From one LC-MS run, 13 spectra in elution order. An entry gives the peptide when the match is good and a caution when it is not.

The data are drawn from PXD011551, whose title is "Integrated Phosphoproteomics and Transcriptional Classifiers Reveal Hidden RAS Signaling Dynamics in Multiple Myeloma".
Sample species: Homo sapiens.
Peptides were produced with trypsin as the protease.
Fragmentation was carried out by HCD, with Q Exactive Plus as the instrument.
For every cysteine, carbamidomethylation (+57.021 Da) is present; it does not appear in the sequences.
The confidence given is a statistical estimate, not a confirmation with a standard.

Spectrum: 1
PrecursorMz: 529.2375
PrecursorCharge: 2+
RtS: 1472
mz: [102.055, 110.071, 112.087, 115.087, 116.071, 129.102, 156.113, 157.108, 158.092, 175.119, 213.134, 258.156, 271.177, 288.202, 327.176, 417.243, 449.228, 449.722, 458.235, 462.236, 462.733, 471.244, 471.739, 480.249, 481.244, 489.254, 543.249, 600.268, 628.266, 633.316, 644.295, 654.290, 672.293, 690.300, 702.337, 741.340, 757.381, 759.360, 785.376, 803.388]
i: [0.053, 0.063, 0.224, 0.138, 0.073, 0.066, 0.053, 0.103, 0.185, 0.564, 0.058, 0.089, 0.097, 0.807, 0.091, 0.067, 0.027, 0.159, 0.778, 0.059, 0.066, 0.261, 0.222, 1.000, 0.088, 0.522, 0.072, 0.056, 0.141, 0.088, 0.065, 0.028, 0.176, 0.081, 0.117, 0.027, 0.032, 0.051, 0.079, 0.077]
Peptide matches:
- RTS(ph)SEELR	95%
Precursor mass error: +0.3 ppm
Ion assignments: precursor-H3PO4²⁺ = 480.249, y2 = 288.202, y1 = 175.119, Imm-R-NH3 = 112.087, y1-NH3 = 158.092, b6-H3PO4 = 672.293, y6-H3PO4 = 702.337, y1-H2O = 157.108, y2-NH3 = 271.177, b3-H3PO4 = 327.176, b2 = 258.156, y5 = 633.316, b7-H3PO4 = 785.376, y7-H3PO4 = 803.388, b5-H3PO4 = 543.249, y3 = 417.243, Imm-E = 102.055

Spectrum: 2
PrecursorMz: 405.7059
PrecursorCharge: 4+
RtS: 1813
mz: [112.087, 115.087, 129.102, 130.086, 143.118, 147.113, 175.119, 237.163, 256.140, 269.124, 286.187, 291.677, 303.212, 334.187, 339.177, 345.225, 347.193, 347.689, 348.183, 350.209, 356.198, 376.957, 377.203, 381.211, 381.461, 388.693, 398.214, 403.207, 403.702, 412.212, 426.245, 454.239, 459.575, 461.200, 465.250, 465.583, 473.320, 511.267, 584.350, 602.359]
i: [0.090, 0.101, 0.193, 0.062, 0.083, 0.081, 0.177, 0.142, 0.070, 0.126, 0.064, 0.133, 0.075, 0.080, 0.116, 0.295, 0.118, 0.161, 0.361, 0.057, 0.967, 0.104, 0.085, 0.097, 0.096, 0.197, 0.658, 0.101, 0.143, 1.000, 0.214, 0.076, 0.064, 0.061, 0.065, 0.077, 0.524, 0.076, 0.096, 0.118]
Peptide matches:
- S(ph)RERPSQPEGLRK	90%
- SRERPS(ph)QPEGLRK	10%
Precursor mass error: +0.3 ppm
Ion assignments, taking the likeliest candidate: b7-H3PO4²⁺ = 412.212, y4 = 473.320, b6-H3PO4²⁺ = 348.183, y1-H2O = 129.102, y4²⁺ = 237.163, y5 = 602.359, precursor-H3PO4⁴⁺ = 381.211, precursor-H3PO4⁴⁺+i = 381.461, y5-H2O = 584.350, Imm-R-NH3 = 112.087, y1 = 147.113, b4-H3PO4 = 511.267, y2 = 303.212, b4-H3PO4²⁺ = 256.140, y2-NH3 = 286.187, y1-NH3 = 130.086, b7²⁺ = 461.200, y6²⁺ = 350.209

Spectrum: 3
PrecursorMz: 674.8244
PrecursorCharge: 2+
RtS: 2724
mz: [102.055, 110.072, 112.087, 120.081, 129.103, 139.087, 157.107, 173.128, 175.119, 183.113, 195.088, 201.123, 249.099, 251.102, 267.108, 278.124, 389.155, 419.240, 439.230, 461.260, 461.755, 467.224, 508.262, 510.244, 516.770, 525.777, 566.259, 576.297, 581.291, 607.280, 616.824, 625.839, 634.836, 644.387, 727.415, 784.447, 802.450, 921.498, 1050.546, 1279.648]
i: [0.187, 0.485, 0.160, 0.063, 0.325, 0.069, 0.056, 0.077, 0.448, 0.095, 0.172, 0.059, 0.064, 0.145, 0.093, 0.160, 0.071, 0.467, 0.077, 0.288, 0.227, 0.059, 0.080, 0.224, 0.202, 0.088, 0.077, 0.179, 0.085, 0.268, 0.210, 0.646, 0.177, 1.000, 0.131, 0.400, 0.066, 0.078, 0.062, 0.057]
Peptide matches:
- VTEHGT(ph)PKPFR	99%
Precursor mass error: +0.4 ppm
Ion assignments: y5 = 644.387, precursor-H3PO4²⁺ = 625.839, Imm-H = 110.072, y3 = 419.240, y1 = 175.119, y7-H3PO4 = 784.447, b6-H3PO4 = 607.280, y8²⁺ = 510.244, Imm-E = 102.055, y10-H3PO4²⁺ = 576.297, int HG = 195.088, Imm-R-NH3 = 112.087, b2-H2O = 183.113, int EH = 267.108, y9-H3PO4²⁺ = 525.777, y8-H3PO4 = 921.498, a2 = 173.128, a4 = 439.230, int EH-H2O = 249.099, Imm-F = 120.081, y9-H3PO4 = 1050.546, b4 = 467.224, b2 = 201.123, y1-H2O = 157.107

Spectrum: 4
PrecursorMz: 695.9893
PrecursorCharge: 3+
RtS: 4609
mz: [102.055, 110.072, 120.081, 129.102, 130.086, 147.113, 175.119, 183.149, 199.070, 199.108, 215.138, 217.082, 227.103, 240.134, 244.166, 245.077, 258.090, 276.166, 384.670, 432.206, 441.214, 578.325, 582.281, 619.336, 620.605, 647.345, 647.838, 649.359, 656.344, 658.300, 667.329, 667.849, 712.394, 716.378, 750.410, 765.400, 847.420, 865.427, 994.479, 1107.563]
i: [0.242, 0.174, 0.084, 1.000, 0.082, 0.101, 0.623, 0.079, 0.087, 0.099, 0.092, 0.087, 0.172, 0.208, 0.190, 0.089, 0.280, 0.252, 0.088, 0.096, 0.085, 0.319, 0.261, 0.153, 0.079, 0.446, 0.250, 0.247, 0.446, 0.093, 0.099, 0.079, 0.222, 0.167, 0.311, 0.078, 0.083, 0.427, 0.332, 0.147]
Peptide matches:
- IPCKSS(ph)PELEDTATSSKR	60%
- IPCKS(ph)SPELEDTATSSKR	25%
Ion assignments, taking the likeliest candidate: y1 = 175.119, y9 = 994.479, y5 = 578.325, y7 = 750.410, y6 = 649.359, Imm-E = 102.055, y10 = 1107.563, y12²⁺ = 667.329, b8-H3PO4²⁺ = 441.214, y8-H2O = 847.420, a2 = 183.149

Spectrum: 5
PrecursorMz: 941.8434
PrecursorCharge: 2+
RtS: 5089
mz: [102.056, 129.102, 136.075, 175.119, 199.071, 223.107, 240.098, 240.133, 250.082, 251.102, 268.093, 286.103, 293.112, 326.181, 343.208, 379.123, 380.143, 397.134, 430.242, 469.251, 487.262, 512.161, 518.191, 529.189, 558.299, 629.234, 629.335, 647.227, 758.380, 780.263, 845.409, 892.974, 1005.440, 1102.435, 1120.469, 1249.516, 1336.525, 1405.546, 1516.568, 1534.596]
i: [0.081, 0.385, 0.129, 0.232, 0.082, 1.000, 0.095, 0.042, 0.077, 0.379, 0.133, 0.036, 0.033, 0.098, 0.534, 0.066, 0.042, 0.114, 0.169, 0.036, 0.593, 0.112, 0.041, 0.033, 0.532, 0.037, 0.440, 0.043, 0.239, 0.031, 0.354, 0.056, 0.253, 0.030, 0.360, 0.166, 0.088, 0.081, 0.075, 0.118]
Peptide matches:
- SYES(ph)SEDCSEAAGSPAR	90%
- SYESS(ph)EDCSEAAGSPAR	5%
Precursor mass error: -0.1 ppm
Ion assignments, taking the likeliest candidate: a2 = 223.107, y5 = 487.262, y3 = 343.208, y6 = 558.299, y7 = 629.335, b2 = 251.102, y11 = 1120.469, y9 = 845.409, y10 = 1005.440, y8 = 758.380, y1 = 175.119, y4 = 430.242, y12 = 1249.516, Imm-Y = 136.075, y15-H3PO4 = 1534.596, y3-NH3 = 326.181, Imm-E = 102.056, b3 = 380.143, y5-H2O = 469.251, int YE = 293.112, b7-H3PO4 = 780.263

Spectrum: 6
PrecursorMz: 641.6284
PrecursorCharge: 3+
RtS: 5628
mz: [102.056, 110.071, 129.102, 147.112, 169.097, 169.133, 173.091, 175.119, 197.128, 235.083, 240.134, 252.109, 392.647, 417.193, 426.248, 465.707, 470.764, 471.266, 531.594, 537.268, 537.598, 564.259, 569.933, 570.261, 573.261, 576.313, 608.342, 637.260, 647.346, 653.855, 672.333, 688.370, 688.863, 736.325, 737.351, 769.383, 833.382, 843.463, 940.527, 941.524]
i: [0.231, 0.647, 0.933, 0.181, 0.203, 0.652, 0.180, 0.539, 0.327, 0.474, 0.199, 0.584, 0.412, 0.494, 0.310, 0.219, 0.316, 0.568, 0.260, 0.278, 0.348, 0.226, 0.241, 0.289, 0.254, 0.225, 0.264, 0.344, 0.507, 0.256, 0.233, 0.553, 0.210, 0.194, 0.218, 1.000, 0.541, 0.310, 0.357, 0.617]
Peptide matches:
- VTRS(ph)PPETAAPVEDM(ox)AR	75%
- VT(ph)RSPPETAAPVEDM(ox)AR	10%
- VTRSPPET(ph)AAPVEDM(ox)AR	5%
Ion assignments, taking the likeliest candidate: y7-CH4SO = 769.383, y7 = 833.382, y1 = 175.119, y7²⁺ = 417.193, y5 = 637.260, b4-H3PO4 = 426.248, y5-CH4SO = 573.261, y6-CH4SO = 672.333, Imm-E = 102.056, b8-H2O²⁺ = 465.707, y6 = 736.325

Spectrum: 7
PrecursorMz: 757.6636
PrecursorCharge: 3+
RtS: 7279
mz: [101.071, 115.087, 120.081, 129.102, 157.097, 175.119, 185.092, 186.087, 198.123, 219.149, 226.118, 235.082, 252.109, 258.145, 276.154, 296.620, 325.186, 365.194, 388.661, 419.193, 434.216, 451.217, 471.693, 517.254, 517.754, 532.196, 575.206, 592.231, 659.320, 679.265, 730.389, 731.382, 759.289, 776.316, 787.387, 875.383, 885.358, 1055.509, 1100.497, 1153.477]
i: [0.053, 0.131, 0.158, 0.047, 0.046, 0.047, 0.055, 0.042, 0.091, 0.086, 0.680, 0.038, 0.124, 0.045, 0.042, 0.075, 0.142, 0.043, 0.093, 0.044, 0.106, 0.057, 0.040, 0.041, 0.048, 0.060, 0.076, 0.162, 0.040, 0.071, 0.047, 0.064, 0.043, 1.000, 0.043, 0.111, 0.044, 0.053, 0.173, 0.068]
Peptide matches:
- NHLS(ph)PQQGGATPQVPSPCCR	99%
Precursor mass error: -1.4 ppm
Ion assignments: y6 = 776.316, int PQ = 226.118, y9 = 1100.497, y4 = 592.231, int PQV = 325.186, b2 = 252.109, y7 = 875.383, b4-H3PO4 = 434.216, y6²⁺ = 388.661, int PQ-CO = 198.123, y4-NH3 = 575.206, y4²⁺ = 296.620, y5 = 679.265, b11-H2O = 1153.477, b4 = 532.196, b9-H3PO4²⁺ = 451.217, int PS = 185.092, Imm-Q = 101.071, y1 = 175.119, int PS-CO = 157.097, b7 = 885.358, b7-H3PO4 = 787.387, b3 = 365.194, y6-NH3 = 759.289, int QG = 186.087, b6-H3PO4 = 659.320, b8²⁺ = 471.693, b2-NH3 = 235.082

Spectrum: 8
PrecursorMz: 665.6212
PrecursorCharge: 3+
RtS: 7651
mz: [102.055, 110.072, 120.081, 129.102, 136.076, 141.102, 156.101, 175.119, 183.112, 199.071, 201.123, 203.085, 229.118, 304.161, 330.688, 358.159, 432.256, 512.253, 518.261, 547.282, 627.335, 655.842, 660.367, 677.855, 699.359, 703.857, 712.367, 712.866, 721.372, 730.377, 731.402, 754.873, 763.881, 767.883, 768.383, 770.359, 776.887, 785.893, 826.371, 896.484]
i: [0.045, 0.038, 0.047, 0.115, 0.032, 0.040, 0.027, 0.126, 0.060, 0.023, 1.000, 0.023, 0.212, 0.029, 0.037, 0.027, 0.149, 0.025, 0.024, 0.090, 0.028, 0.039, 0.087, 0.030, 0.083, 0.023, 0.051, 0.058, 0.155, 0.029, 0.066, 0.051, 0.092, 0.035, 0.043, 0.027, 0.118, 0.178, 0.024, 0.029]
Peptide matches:
- DLES(ph)TSRDS(ph)LALDKER	30%
- DLES(ph)TS(ph)RDSLALDKER	20%
- DLESTS(ph)RDS(ph)LALDKER	15%
- DLES(ph)T(ph)SRDSLALDKER	10%
Ion assignments, taking the likeliest candidate: a2 = 201.123, b2 = 229.118, y3 = 432.256, y1 = 175.119, y4 = 547.282, y5 = 660.367, y6 = 731.402, Imm-E = 102.055, y5²⁺ = 330.688, y2 = 304.161, y13-H3PO4²⁺ = 770.359, b3 = 358.159

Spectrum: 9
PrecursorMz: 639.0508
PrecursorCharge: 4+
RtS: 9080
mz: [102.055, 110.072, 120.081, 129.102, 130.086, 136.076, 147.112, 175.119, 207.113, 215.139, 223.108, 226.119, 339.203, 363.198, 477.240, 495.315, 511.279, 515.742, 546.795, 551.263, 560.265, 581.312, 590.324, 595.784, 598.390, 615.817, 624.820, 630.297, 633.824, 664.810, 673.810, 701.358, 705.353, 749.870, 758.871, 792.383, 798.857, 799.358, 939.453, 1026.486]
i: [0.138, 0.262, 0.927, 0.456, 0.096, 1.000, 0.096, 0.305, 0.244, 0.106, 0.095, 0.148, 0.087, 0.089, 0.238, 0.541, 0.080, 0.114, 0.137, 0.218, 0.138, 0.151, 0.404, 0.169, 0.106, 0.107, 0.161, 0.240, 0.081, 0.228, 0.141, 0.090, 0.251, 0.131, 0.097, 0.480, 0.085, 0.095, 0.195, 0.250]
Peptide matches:
- RRLS(ph)PPSSSAASSYSFSDLNSTR	80%
- RRLSPPSS(ph)SAASSYSFSDLNSTR	5%
- RRLSPPS(ph)SSAASSYSFSDLNSTR	5%
Ion assignments, taking the likeliest candidate: Imm-Y = 136.076, Imm-F = 120.081, b4-H3PO4 = 495.315, y7 = 792.383, y5 = 590.324, y1 = 175.119, y6 = 705.353, y9 = 1026.486, b12-H2O²⁺ = 630.297, y4 = 477.240, b10-H2O²⁺ = 551.263, y8 = 939.453, b11²⁺ = 595.784, b13-H2O²⁺ = 673.810, b10²⁺ = 560.265, b11-H3PO4²⁺ = 546.795, b9-H2O²⁺ = 515.742, b15-H3PO4²⁺ = 758.871, b15-NH3²⁺ = 799.358, y3 = 363.198, b15-H2O²⁺ = 798.857, b13-H3PO4²⁺ = 633.824, b10-H3PO4²⁺ = 511.279

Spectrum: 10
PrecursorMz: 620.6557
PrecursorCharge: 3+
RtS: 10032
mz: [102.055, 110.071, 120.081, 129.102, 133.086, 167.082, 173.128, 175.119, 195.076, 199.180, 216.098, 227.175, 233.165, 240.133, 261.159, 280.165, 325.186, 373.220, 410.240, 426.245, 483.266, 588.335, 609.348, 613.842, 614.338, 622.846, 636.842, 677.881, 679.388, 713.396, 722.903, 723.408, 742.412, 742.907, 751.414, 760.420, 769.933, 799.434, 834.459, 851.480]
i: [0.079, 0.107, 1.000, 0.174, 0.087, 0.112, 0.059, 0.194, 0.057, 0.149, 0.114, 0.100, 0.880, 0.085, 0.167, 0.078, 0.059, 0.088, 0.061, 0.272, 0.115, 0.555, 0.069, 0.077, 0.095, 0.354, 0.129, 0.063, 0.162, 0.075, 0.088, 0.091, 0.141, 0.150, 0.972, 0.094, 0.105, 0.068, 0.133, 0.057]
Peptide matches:
- FIGSIS(ph)PLNPQPRPTR	99%
Precursor mass error: -0.1 ppm
Ion assignments: Imm-F = 120.081, y14-H3PO4²⁺ = 751.414, a2 = 233.165, y10²⁺ = 588.335, y11-H3PO4²⁺ = 622.846, y7²⁺ = 426.245, y1 = 175.119, b2 = 261.159, y12-H3PO4²⁺ = 679.388, y7-NH3 = 834.459, y8²⁺ = 483.266, y13-H3PO4²⁺+i = 723.408, y3 = 373.220, y13-H3PO4²⁺ = 722.903, y5-NH3 = 609.348, int PLN = 325.186, y7 = 851.480

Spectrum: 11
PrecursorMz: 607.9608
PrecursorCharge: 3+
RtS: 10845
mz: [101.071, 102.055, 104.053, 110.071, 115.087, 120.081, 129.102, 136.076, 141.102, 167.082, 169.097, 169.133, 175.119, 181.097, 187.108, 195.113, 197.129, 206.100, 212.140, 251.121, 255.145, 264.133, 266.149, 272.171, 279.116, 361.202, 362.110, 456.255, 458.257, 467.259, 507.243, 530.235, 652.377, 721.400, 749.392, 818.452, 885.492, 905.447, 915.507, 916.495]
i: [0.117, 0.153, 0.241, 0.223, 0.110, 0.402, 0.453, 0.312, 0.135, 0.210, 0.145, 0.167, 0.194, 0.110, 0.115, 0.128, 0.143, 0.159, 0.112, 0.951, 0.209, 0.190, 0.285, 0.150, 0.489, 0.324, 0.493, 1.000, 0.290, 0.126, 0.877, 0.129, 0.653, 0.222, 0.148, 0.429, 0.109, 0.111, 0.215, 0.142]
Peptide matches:
- MFVSSSGLPPS(ph)PVPSPR	99%
Precursor mass error: +4.0 ppm
Ion assignments: y4 = 456.255, a2 = 251.121, y9²⁺ = 507.243, y6 = 652.377, int PPS(ph) = 362.110, b2 = 279.116, y8-H3PO4 = 818.452, Imm-F = 120.081, y7-H3PO4²⁺ = 361.202, y9-H3PO4²⁺ = 458.257, Imm-M = 104.053, y7-H3PO4 = 721.400, y9-H3PO4 = 915.507, y2-NH3 = 255.145, y1 = 175.119, int PV-CO = 169.133, y2 = 272.171, int VS-H2O = 169.097, int PV = 197.129, int PP = 195.113, int VS = 187.108

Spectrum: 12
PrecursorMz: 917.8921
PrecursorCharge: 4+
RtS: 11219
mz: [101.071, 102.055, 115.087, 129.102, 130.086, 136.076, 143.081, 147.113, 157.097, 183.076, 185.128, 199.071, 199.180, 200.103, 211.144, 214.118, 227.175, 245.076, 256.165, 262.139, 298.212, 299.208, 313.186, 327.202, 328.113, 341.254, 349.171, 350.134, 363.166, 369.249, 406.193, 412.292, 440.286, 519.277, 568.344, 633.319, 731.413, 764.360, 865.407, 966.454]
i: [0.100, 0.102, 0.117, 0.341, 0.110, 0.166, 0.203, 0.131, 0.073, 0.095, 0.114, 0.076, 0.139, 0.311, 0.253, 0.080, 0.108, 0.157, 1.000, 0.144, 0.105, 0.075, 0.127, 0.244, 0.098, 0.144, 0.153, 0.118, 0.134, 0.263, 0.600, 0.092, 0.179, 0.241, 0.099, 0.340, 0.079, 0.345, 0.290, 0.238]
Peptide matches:
- AALLAQYADVTDEEDEADEKDDS(ph)GATTMNIGSDK	60%
- AALLAQYADVT(ph)DEEDEADEKDDSGATTMNIGSDK	30%
Ion assignments, taking the likeliest candidate: b3 = 256.165, y4 = 406.193, y7 = 764.360, y1-H2O = 129.102, y6 = 633.319, int AQ = 200.103, y8 = 865.407, b4 = 369.249, y5 = 519.277, y9 = 966.454, b2 = 143.081, b5 = 440.286, Imm-Y = 136.076, int DE = 245.076, y3 = 349.171, y2 = 262.139, a4 = 341.254, int LL-CO = 199.180, int AQY = 363.166, y1 = 147.113, int LAQ = 313.186, int YAD = 350.134, a2 = 115.087, int AL = 185.128, y1-NH3 = 130.086, int LL = 227.175, int ALL = 298.212, Imm-E = 102.055, Imm-Q = 101.071, b6 = 568.344, a5 = 412.292, b7 = 731.413

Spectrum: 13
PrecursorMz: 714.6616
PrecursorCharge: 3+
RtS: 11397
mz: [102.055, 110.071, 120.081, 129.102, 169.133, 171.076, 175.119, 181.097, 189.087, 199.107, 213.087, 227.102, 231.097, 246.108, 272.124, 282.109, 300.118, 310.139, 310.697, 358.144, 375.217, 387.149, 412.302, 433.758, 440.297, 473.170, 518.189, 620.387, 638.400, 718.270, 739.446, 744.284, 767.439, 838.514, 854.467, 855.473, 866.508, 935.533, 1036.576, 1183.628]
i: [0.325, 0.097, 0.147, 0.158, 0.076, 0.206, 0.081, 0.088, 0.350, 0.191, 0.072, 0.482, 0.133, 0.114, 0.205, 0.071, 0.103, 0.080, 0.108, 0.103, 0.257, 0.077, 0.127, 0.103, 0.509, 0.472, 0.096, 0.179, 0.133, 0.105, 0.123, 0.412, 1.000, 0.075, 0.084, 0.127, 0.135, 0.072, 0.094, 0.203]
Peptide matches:
- RLAVPTEVSTEVPEMDTS(ph)T	50%
- RLAVPTEVSTEVPEMDTST(ph)	25%
- RLAVPTEVSTEVPEMDT(ph)ST	10%
Ion assignments, taking the likeliest candidate: b7 = 767.439, b4 = 440.297, int PE = 227.102, int PEMD = 473.170, y2-H3PO4 = 189.087, y1-H2O = 102.055, b7-H2O²⁺ = 375.217, b11 = 1183.628, int PT = 199.107, b6-H2O = 620.387, b8 = 866.508, b6 = 638.400, int TE = 231.097, a4 = 412.302, a7 = 739.446, b6-H2O²⁺ = 310.697, int PEM = 358.144, b8²⁺ = 433.758, b10-H2O = 1036.576, int PT-H2O = 181.097, a8 = 838.514, int TE-H2O = 213.087, b9-H2O = 935.533